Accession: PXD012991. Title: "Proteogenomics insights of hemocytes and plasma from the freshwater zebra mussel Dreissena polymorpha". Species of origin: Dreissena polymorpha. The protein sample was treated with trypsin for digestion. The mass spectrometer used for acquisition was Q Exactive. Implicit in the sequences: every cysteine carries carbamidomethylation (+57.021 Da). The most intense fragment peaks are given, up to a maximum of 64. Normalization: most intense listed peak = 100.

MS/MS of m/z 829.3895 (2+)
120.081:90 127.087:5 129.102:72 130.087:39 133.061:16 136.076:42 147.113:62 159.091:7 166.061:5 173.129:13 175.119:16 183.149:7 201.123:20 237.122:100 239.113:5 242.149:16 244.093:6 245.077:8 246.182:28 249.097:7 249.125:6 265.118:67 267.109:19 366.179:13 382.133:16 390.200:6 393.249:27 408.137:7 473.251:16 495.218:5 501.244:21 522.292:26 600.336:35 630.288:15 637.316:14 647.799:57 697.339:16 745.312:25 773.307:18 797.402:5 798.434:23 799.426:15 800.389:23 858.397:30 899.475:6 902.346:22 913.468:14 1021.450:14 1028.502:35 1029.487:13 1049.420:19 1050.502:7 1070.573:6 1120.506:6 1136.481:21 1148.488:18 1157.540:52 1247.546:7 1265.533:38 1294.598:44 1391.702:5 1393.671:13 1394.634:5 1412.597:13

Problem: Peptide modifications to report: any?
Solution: No reportable modification.

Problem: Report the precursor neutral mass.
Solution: The value is 1656.764 Da, the product of (m/z − 1.00728) and 2.

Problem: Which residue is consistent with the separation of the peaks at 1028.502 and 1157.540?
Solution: They sit 129.038 apart, and that matches glutamate (E) (residue mass 129.043).

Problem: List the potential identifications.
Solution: TYVHEDIYDEFVK, 99%

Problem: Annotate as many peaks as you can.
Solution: y1 = 147.113; y2 = 246.182; y3 = 393.249; y4 = 522.292; y5 = 637.316; y6 = 800.389; y7 = 913.468; y8 = 1028.502; y9 = 1157.540; y10 = 1294.598; y10 2+ = 647.799; y11 = 1393.671; y11 2+ = 697.339; b2 = 265.118; b4 = 501.244; b5 = 630.288; b6 = 745.312; b7 = 858.397; b8 = 1021.450; b9 = 1136.481; b10 = 1265.533; b11 = 1412.597; y1-H2O = 129.102; y1-NH3 = 130.087; a2 = 237.122; a4 = 473.251; internal HE-CO = 239.113; internal ED = 245.077; internal HE-H2O = 249.097; internal HE = 267.109; internal VHE = 366.179; internal HED = 382.133; internal YDE = 408.137; internal HEDI = 495.218; immonium F = 120.081; immonium Y = 136.076

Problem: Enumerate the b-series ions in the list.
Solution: b2, b4, b5, b6, b7, b8, b9, b10 and b11.